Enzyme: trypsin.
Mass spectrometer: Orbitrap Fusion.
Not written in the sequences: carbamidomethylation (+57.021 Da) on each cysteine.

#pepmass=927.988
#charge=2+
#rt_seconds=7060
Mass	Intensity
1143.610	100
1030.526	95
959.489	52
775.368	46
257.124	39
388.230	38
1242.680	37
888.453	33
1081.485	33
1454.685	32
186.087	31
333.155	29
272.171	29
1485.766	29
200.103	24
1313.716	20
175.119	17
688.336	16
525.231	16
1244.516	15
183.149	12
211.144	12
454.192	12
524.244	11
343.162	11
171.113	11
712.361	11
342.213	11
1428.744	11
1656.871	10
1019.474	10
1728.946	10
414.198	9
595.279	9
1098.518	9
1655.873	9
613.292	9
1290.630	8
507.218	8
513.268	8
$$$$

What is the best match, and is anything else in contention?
{"AQGLGDAVIAALSANDAAAR": "99%"}

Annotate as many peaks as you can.
internal GL 171.113
y1 175.119
internal QG 186.087
b2 200.103
b3 257.124
internal GLGD 343.162
y4 388.230
b6-H2O 524.244
b6-NH3 525.231
b7-H2O 595.279
b7 613.292
y7 688.336
b8 712.361
y8 775.368
y9 888.453
y10 959.489
y11 1030.526
y12 1143.610
y13 1242.680
y14 1313.716
y15 1428.744
y16 1485.766
y18 1655.873
y18 iso1 1656.871

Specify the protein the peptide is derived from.
Tetratricopeptide repeat-like domain-containing protein (SPO2330, Q5LR02, Ruegeria pomeroyi), residues 91 to 110.

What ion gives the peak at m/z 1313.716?
m/z 1313.716 is due to y14, that is, the last 14 residues (AVIAALSANDAAAR), charge 1+.

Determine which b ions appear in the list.
b2, b3, b7 and b8.